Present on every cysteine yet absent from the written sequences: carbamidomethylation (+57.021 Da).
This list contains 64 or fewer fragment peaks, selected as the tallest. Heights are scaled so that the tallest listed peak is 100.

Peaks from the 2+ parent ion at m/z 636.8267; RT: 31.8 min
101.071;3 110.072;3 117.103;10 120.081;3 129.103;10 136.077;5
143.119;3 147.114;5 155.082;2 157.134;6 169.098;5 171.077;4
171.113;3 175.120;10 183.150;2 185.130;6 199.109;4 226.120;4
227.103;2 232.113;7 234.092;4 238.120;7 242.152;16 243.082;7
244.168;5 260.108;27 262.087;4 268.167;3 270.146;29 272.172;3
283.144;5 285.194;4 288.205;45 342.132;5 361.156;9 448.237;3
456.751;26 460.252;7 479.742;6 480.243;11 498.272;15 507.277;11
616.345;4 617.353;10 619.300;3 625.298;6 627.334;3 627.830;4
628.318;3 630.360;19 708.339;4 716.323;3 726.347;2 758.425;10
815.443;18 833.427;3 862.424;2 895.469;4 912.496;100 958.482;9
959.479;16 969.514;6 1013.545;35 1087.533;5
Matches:
1. VCTPGQGLGDLR (99%)
Modifications: only the fixed ones
Formula: C52H89N17O18S
Monoisotopic mass: 1271.6292 Da
Error: +7.6 ppm
Backbone bonds with an ion: 8 of 11
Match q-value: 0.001
Observed mass: 1271.639 Da
Peptide ends: one end was not made by the enzyme
Order taken from the database: V1-C2, G7-L8, G9-D10
Fragment annotation: 101.07 (immonium Q); 143.12 (internal-GL-CO); 155.08 (internal-PG); 171.11 (internal-GL); 175.12 (y1); 199.11 (internal-TP); 232.11 (a2); 234.09 (internal-CT-CO); 260.11 (b2); 262.09 (internal-CT); 283.14 (internal-PGQ); 288.21 (y2); 361.16 (b3); 448.24 (y9-NH3++); 456.75 (y9++); 460.25 (y4); 498.27 (y10-H2O++); 507.28 (y10++); 628.32 (precursor-NH3++); 630.36 (y6); 758.43 (y7); 815.44 (y8); 895.47 (y9-NH3); 912.50 (y9); 1013.55 (y10)

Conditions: Conditions of this sample: run type: standard; material: synthetic tryptic peptide pool. Mass spectrometer Orbitrap Fusion ETD, fragmentation HCD. The sample consists of synthetic peptides.